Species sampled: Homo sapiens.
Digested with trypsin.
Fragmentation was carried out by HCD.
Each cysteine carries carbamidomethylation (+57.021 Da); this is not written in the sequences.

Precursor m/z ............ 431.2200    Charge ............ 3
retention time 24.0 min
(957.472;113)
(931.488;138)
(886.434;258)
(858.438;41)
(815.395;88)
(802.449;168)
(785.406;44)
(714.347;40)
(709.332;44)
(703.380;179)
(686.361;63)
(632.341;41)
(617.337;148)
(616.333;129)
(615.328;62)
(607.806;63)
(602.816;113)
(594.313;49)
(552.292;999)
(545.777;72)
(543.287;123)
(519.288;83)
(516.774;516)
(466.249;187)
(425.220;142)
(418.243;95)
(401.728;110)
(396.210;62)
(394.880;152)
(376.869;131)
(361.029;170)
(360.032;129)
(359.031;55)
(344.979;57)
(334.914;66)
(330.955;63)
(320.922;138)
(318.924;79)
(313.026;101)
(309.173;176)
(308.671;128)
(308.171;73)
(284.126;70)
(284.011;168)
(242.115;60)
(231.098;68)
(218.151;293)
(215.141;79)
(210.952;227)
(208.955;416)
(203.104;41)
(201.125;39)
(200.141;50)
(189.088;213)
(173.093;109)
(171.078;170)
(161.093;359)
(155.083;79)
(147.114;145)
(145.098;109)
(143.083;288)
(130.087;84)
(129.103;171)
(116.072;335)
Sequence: STATEVAREEAK
How sure: 0.90
Mods: none; Elemental formula: C52H90N16O22; Intensity explained: 51%; Bond coverage: 9 of 11; Source protein: G2 and S phase-expressed protein 1 (GTSE1, Q9NYZ3); Location: 622-633; Protein's organism: Homo sapiens; Neutral mass: 1290.638 Da
Peak annotations:
129.103 → y1-H2O
130.087 → y1-NH3
145.098 → TA-CO internal
147.114 → y1
155.083 → TA-H2O internal
161.093 → a2
171.078 → b2-H2O
173.093 → TA internal
189.088 → b2
200.141 → y2-H2O
201.125 → y2-NH3
203.104 → TE-CO internal
218.151 → y2
231.098 → TE internal
242.115 → b3-H2O
401.728 → y7²⁺
425.220 → parent-H2O³⁺
466.249 → y8²⁺
516.774 → y9²⁺
543.287 → y10-H2O²⁺
552.292 → y10²⁺
602.816 → y11²⁺
632.341 → y5
703.380 → y6
802.449 → y7
931.488 → y8